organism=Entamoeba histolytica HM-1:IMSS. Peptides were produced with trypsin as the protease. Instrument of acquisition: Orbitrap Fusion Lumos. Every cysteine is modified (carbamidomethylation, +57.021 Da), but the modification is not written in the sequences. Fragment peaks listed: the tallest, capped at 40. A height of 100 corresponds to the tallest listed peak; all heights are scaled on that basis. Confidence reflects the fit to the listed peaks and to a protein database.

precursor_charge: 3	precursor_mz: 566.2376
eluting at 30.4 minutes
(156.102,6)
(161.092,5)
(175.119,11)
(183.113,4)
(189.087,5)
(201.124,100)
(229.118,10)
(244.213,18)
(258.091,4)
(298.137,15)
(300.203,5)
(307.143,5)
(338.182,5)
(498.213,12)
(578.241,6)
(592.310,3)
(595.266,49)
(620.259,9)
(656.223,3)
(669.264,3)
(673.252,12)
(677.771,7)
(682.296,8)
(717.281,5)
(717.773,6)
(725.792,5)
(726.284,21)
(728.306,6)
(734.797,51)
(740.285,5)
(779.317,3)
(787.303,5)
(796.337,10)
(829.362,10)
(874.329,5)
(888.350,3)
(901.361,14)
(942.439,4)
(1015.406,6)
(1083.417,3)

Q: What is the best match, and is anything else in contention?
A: DINDRDGDNSPCYR
Probability correct: 99%

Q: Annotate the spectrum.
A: y1 at 175.119, a2 at 201.124, b2 at 229.118, internal PC at 258.091, y4^2+ at 298.137, y2 at 338.182, y3 at 498.213, y4-17 at 578.241, y4 at 595.266, y10^2+ at 620.259, y11-17^2+ at 669.264, y11^2+ at 677.771, y5 at 682.296, y12-18^2+ at 725.792, y12-17^2+ at 726.284, y12^2+ at 734.797, y6-17 at 779.317, y6 at 796.337, b8 at 901.361, b9 at 1015.406, y9 at 1083.417